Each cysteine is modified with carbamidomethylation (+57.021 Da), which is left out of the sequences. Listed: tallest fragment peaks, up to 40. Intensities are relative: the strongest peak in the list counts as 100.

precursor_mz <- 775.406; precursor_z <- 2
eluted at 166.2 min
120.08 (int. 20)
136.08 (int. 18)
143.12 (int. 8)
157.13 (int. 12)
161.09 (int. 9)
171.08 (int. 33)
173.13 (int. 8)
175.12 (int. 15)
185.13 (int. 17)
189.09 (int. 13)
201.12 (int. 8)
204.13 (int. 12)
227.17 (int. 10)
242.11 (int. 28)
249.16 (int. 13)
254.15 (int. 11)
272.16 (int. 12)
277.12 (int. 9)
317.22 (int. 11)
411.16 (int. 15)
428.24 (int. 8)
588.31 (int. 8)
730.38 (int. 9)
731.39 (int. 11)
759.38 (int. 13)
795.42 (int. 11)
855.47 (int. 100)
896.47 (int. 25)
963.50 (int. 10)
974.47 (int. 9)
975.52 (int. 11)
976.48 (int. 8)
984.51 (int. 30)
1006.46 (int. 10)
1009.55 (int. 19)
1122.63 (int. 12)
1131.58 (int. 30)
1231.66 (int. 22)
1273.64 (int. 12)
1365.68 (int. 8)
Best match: IASFFEPAVNVAER
Chance of being right: 0.99
Chemical formula: C71H108N18O21; Matched intensity: 43%; Measured neutral mass: 1548.797 Da
Peak identities: 175.12 y(1)+; 588.31 y(5)+; 855.47 y(8)+; 428.24 y(8)++; 984.51 y(9)+; 1131.58 y(10)+; 1365.68 y(12)+; 185.13 b(2)+; 272.16 b(3)+; 254.15 b(3)-H2O+; 157.13 a(2)+; 277.12 int(FE); 120.08 F immonium

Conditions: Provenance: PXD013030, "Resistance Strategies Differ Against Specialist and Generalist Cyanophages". Conditions of this sample: organism: Synechococcus; treatment: cyanophage infection. Protein digestion was performed with trypsin. Mass spectrometer: Q Exactive. Fragmentation method: HCD.